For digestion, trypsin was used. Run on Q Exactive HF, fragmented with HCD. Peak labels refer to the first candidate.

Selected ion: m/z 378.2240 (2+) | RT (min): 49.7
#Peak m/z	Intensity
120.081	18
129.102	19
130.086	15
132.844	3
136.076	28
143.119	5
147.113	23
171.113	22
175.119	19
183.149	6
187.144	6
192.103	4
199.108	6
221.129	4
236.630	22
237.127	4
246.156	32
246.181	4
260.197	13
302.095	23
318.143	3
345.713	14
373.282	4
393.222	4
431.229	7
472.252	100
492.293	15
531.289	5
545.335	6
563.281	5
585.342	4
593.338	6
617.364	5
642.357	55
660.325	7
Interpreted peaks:
147.113: y(1) +K
472.252: y(4) +NPN
236.630: y(4)^2
642.357: y(6) +GL
171.113: b(2) +LG
129.102: y(1)-18
130.086: y(1)-17
143.119: a(2)
Candidate: LGLNPNK (confidence 0.35); else IGLPEAR (confidence 0.25)
Observed mass: 754.433 Da